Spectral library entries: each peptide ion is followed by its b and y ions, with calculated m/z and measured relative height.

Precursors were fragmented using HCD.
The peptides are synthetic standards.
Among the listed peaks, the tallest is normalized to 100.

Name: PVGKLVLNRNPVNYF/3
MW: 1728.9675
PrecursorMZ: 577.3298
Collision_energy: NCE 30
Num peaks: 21
166.086 71 y1
197.128 17 b2
254.150 5 b3
297.702 1 b6²⁺
329.150 31 y2
354.244 3 b7²⁺
382.245 9 b4
443.193 2 y3
489.316 4 b9²⁺
495.329 8 b5
546.338 46 b10²⁺
594.864 16 b11²⁺
639.314 2 y5
644.398 39 b12²⁺
701.420 100 b13²⁺
707.481 1 b7
767.430 1 y13²⁺
782.952 15 b14²⁺
977.625 1 b9
1023.501 2 y8
1091.668 7 b10

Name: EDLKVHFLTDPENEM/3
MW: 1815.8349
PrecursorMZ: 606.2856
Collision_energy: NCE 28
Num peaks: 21
150.058 85 y1
245.077 13 b2
279.101 13 y2
358.161 4 b3
393.144 8 y3
435.229 3 b7²⁺
486.256 3 b4
491.771 4 b8²⁺
542.295 7 b9²⁺
585.324 5 b5
599.809 100 b10²⁺
648.335 24 b11²⁺
712.856 76 b12²⁺
722.383 11 b6
769.878 58 b13²⁺
834.399 40 b14²⁺
869.452 7 b7
982.536 9 b8
1083.583 7 b9
1198.610 35 b10
1424.706 3 b12

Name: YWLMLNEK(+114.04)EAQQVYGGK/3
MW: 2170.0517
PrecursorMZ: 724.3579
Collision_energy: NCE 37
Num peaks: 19
147.113 20 y1
204.134 25 y2
261.156 72 y3
350.150 92 b2
424.219 100 y4
463.234 17 b3
523.287 35 y5
611.315 3 y10²⁺
651.346 20 y6
707.359 3 b5
732.857 3 y12²⁺
779.405 17 y7
789.400 3 y13²⁺
821.401 2 b6
850.442 44 y8
979.484 39 y9
1221.622 10 y10
1350.665 7 y11
1464.708 4 y12

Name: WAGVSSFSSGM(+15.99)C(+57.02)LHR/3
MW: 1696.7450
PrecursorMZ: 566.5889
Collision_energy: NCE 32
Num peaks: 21
175.119 99 y1
258.124 48 b2
312.178 53 y2
315.145 43 b3
395.178 7 y6²⁺
425.262 27 y3
438.694 9 y7²⁺
482.210 43 y8²⁺
555.745 35 y9²⁺
585.293 30 y4
599.261 44 y10²⁺
642.777 81 y11²⁺
720.822 63 y13²⁺
732.328 11 y5
756.340 39 y14²⁺
789.349 57 y6
876.381 62 y7
963.414 100 y8
1110.482 34 y9
1197.514 8 y10
1284.546 11 y11

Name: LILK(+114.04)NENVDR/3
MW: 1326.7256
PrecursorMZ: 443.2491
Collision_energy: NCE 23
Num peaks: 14
175.119 4 y1
227.175 16 b2
290.146 8 y2
340.259 1 b3
373.675 1 y6²⁺
389.214 8 y3
413.245 1 b6²⁺
470.267 2 b7²⁺
494.744 15 y7²⁺
503.257 11 y4
551.286 100 y8²⁺
607.828 17 y9²⁺
632.300 4 y5
746.343 12 y6

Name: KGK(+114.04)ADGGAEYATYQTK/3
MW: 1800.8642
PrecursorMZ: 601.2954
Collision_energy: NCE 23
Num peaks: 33
147.113 5 y1
248.160 8 y2
320.669 4 y5²⁺
356.187 8 y6²⁺
364.688 2 b7²⁺
376.219 8 y3
400.206 27 b8²⁺
428.262 2 b3
437.719 34 y7²⁺
464.728 79 b9²⁺
499.299 3 b4
502.240 7 y8²⁺
537.759 7 y9²⁺
539.282 31 y4
546.259 68 b10²⁺
581.778 53 b11²⁺
594.780 2 y11²⁺
614.326 8 b5
632.302 17 b12²⁺
640.330 89 y5
671.347 5 b6
711.367 100 y6
713.833 3 b13²⁺
728.369 17 b7
777.863 5 b14²⁺
799.406 33 b8
828.387 6 b15²⁺
837.392 3 y15²⁺
874.430 71 y7
928.448 55 b9
1003.473 17 y8
1091.512 6 b10
1162.549 2 b11

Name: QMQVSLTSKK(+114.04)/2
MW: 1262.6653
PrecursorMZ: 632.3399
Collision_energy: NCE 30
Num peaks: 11
260.106 20 b2
261.156 21 y1
388.165 23 b3
389.251 13 y2
476.283 28 y3
487.233 6 b4
577.330 46 y4
690.414 29 y5
777.446 100 y6
876.515 38 y7
1004.573 29 y8

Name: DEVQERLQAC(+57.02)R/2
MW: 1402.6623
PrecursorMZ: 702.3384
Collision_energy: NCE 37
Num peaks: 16
175.119 50 y1
245.077 100 b2
335.150 11 y2
344.145 18 b3
402.219 32 y6²⁺
406.187 21 y3
466.740 7 y7²⁺
530.769 7 y8²⁺
534.245 21 y4
580.304 57 y9²⁺
644.825 100 y10²⁺
647.329 32 y5
757.348 11 b6
870.432 4 b7
998.490 11 b8
1069.527 7 b9

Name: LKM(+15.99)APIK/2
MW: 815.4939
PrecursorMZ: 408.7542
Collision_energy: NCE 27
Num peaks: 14
147.113 54 y1
242.186 22 b2
260.197 6 y2
279.159 9 b5²⁺
335.701 2 b6²⁺
352.212 48 y6²⁺
357.250 23 y3
389.222 4 b3
428.287 19 y4
460.259 7 b4
557.312 14 b5
575.322 100 y5
670.396 23 b6
703.417 41 y6

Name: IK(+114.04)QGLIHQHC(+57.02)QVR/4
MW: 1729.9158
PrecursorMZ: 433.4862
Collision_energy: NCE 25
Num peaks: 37
175.119 6 y1
178.618 2 b2²⁺
242.648 2 b3²⁺
274.187 8 y2
281.642 21 y4²⁺
322.156 22 y7³⁺
327.700 2 b5²⁺
350.171 6 y5²⁺
356.229 7 b2
359.851 14 y8³⁺
384.242 1 b6²⁺
390.556 9 b9³⁺
397.545 3 y9³⁺
402.246 16 y3
414.201 11 y6²⁺
416.552 10 y10³⁺
443.900 4 b10³⁺
452.772 4 b7²⁺
459.239 17 y11³⁺
482.730 100 y7²⁺
484.288 3 b3
486.586 3 b11³⁺
516.801 4 b8²⁺
539.272 64 y8²⁺
539.951 97 y12³⁺
541.309 16 b4
562.277 32 y4
585.331 11 b9²⁺
595.814 9 y9²⁺
624.325 52 y10²⁺
654.393 23 b5
665.346 1 b10²⁺
688.354 19 y11²⁺
699.336 13 y5
767.477 5 b6
827.394 9 y6
964.453 2 y7

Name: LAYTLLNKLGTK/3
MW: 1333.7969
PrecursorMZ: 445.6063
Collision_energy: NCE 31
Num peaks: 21
147.113 55 y1
185.128 79 b2
248.160 10 y2
305.182 34 y3
330.706 5 y6²⁺
348.192 4 b3
387.248 22 y7²⁺
418.266 32 y4
443.790 60 y8²⁺
449.239 10 b4
494.314 87 y9²⁺
546.361 19 y5
562.324 4 b5
575.845 100 y10²⁺
611.364 66 y11²⁺
660.404 69 y6
773.488 83 y7
789.451 1 b7
886.572 53 y8
917.545 1 b8
987.620 37 y9

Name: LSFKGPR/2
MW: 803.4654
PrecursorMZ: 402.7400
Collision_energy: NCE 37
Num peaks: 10
175.119 19 y1
201.123 10 b2
229.148 10 y4²⁺
272.172 10 y2
302.682 10 y5²⁺
329.193 100 y3
346.198 15 y6²⁺
457.288 86 y4
604.357 43 y5
691.389 56 y6

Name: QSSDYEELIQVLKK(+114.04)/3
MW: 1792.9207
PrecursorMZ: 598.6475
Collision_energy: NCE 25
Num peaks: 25
216.098 4 b2
261.156 18 y1
301.205 2 y4²⁺
365.235 15 y5²⁺
389.251 22 y2
421.777 21 y6²⁺
478.319 6 y7²⁺
502.335 51 y3
542.840 9 y8²⁺
581.220 3 b5
601.403 61 y4
607.361 9 y9²⁺
688.893 13 y10²⁺
710.263 7 b6
729.462 100 y5
746.406 4 y11²⁺
789.922 9 y12²⁺
833.438 5 y13²⁺
839.305 48 b7
842.546 31 y6
952.389 51 b8
955.630 4 y7
1065.474 9 b9
1084.672 2 y8
1193.532 5 b10